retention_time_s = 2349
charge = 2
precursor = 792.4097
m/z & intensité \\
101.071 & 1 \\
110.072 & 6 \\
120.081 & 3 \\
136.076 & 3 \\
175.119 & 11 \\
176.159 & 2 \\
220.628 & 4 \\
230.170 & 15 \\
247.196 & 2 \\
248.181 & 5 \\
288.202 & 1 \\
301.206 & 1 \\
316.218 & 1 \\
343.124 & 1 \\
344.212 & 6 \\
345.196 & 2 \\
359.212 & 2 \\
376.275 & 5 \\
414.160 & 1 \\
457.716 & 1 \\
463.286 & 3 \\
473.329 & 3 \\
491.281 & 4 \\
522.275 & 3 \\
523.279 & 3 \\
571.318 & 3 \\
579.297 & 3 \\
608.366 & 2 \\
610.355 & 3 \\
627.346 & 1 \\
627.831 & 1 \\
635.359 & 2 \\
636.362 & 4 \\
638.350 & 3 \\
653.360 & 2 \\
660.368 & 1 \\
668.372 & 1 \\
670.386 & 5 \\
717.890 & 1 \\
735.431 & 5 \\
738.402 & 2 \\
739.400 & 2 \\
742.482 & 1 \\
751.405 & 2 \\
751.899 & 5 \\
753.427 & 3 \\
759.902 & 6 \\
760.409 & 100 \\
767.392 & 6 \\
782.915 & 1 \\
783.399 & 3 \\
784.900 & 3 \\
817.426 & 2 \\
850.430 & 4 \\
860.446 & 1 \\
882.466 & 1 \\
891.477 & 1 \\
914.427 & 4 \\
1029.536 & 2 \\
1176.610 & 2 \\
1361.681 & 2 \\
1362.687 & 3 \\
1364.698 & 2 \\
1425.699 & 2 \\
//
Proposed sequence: (tmt)-NFFEM(ox)PPSTIR (0.99)
Modified residues: a TMT 6/10/11-plex tag on the N-terminus and oxidation on M5
Chemical formula: C69[13C]4H111N16[15N]O20S
Explained intensity: 65%
Cleavages seen: 7 of 10
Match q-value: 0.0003
From protein: (Fe-S)-binding protein (DQK91_17340, A0A6P1ZEM3)
Protein positions: 423-433
Taxon: Oceanidesulfovibrio marinus
Neutral mass: 1582.805 Da
Peak annotations:
* 120.08 = imm F
* 175.12 = y1
* 230.17 = tag ion
* 288.20 = y2
* 316.22 = a1
* 344.21 = b1
* 463.29 = a2
* 491.28 = b2
* 610.36 = a3
* 638.35 = b3
* 653.36 = y6-NH3
* 670.39 = y6
* 739.40 = a4
* 753.43 = y7-CH4SO
* 760.41 = precursor-CH4SO++
* 767.39 = b4
* 783.40 = precursor-H2O++
* 817.43 = y7
* 850.43 = b5-CH4SO
* 882.47 = y8-CH4SO
* 914.43 = b5
* 1029.54 = y9-CH4SO
* 1176.61 = y10-CH4SO

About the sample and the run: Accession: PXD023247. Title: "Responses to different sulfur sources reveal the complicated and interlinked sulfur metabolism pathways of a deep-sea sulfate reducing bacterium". The sample was obtained from Oceanidesulfovibrio marinus. Experimental condition: run type: fraction series; strain: CS1; material: cells. Protease used: trypsin. Acquisition: HCD on Q Exactive Plus.